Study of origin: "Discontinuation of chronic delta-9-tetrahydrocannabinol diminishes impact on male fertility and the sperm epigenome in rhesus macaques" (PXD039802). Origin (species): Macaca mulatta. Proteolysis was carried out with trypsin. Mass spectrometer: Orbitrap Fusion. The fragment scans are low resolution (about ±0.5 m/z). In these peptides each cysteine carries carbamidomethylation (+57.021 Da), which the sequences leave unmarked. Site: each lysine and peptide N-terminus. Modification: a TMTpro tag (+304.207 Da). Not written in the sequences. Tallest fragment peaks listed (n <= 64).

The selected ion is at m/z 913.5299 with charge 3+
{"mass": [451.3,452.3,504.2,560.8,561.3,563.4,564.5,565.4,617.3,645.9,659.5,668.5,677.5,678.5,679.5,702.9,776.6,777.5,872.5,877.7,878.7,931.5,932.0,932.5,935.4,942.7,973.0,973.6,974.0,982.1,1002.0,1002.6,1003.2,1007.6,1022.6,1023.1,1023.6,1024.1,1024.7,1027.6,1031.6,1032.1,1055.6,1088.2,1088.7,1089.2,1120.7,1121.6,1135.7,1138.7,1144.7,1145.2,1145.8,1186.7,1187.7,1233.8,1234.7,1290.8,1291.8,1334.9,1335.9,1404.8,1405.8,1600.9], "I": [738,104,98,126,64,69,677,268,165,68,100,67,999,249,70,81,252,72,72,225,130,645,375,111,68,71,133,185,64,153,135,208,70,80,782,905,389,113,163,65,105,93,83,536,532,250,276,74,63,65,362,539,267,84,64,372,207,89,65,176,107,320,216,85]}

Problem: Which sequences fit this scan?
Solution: SVQSDDALLGNPVNFTVILK (99%)

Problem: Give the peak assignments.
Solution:
451.3: y1
452.3: y1 M+1
564.5: y2
565.4: y2 M+1
645.9: b10^2
659.5: y3-H2O
677.5: y3
678.5: y3 M+1
702.9: b11^2
776.6: y4
777.5: y4 M+1
877.7: y5
878.7: y5 M+1
931.5: b15^2
973.0: b16-H2O^2
982.1: b16^2
1007.6: b7
1022.6: b17-H2O^2
1024.7: y6
1031.6: b17^2
1088.2: b18^2
1120.7: b8
1121.6: b8 M+1
1135.7: b19-H2O^2
1138.7: y7
1144.7: b19^2
1233.8: b9
1234.7: b9 M+1
1290.8: b10
1291.8: b10 M+1
1334.9: y9
1335.9: y9 M+1
1404.8: b11
1405.8: b11 M+1
1600.9: b13

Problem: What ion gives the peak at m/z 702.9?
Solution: At m/z 702.9: b11^2, corresponding to the first 11 residues (SVQSDDALLGN), charge 2+.

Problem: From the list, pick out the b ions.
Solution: b7, b8, b9, b10, b11, b13, b15, b16, b17, b18 and b19.